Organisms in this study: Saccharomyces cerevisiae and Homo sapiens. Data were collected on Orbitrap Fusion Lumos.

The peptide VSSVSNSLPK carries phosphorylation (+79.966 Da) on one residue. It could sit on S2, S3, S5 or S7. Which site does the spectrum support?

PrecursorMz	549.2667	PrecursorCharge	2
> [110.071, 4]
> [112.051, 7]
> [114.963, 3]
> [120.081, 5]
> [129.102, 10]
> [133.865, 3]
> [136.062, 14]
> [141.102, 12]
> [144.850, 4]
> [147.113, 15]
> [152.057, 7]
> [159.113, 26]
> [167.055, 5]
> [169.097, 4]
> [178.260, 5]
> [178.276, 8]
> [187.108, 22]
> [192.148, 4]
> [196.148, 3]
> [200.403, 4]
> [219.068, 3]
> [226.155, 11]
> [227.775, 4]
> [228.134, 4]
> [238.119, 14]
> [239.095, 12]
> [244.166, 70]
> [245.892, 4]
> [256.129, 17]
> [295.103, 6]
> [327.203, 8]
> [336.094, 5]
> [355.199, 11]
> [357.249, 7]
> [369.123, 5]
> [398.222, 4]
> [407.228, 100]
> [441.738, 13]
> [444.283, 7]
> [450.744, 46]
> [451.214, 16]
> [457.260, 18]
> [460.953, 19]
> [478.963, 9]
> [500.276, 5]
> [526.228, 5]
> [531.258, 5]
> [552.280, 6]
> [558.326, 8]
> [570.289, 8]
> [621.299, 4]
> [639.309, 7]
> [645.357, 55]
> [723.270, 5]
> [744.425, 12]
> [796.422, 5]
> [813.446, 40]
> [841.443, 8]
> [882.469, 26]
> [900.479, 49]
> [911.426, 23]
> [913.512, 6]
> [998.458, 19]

Checked against b2 at 187.108 and y8 at 911.426: S3 fits, no fit for S2. The fragment evidence, y6 at 645.357 and y7 at 744.425, agrees with S3 but not with S5. When tested against y5 at 558.326, y6 at 645.357 and y7 at 744.425, the placement at S3 holds and the placement at S7 does not. The site is S3, that is, VSS[Phospho]VSNSLPK.

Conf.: 99%
Peak annotations: y8-H3PO4++ = 407.228 | y2 = 244.166 | y6 = 645.357 | y9-H3PO4 = 900.479 | y9-H3PO4++ = 450.744 | y8-H3PO4 = 813.446 | a2 = 159.113 | y8 = 911.426 | b2 = 187.108 | y9 = 998.458 | b3-H3PO4 = 256.129 | y1 = 147.113 | y7 = 744.425 | y2-H2O = 226.155 | b4-H3PO4 = 355.199 | y1-H2O = 129.102 | y5 = 558.326 | y3 = 357.249 | y4 = 444.283 | b3-H2O = 336.094 | b7-H2O = 723.270 | precursor-H3PO4++ = 500.276 | b2-H2O = 169.097